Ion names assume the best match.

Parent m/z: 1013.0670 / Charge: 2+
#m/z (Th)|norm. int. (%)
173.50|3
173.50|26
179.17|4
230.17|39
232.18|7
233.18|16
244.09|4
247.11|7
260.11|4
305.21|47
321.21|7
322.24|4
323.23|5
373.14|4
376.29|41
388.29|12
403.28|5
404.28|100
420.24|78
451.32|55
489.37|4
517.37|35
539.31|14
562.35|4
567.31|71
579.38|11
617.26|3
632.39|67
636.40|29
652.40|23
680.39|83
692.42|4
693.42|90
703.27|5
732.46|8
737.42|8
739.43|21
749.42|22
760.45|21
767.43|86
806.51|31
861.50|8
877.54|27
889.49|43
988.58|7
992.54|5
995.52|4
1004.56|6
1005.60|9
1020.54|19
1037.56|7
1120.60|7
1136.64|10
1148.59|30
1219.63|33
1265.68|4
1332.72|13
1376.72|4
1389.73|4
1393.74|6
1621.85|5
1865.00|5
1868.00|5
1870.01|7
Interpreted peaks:
244.09,DQ internal
260.11,MQ internal
305.21,whole tag
373.14,DQE internal
376.29,a1
404.28,b1
451.32,y1
489.37,a2
517.37,b2
562.35,y2-NH3
579.38,y2
632.39,b3
636.40,y3
693.42,y4
732.46,a4
760.45,b4
806.51,y5
861.50,a5
877.54,y6
889.49,b5
988.58,y7-NH3
992.54,a6
1004.56,parent-NH3++
1005.60,y7
1020.54,b6
1120.60,a7
1136.64,y8
1148.59,b7
1219.63,b8
1265.68,y9
1332.72,b9
1376.72,y10-NH3
1389.73,b10
1393.74,y10
1621.85,y12
First choice: [TMTpro]-VIDQEMQAIGGQK[TMTpro]
Assignment confidence: almost certain, 99%
Other possibilities: -
Mods: a TMTpro tag on the N-terminus and a TMTpro tag on K13 | Precursor mass error: -1.3 ppm | Share of listed intensity explained: 58% | Bond coverage: 12 of 12 | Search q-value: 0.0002

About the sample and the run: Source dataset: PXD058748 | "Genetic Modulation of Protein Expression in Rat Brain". The sample material stems from Rattus norvegicus. Conditions of this sample: material: whole brain. Proteolysis was carried out with trypsin. Recorded with HCD fragmentation (instrument: Orbitrap Fusion).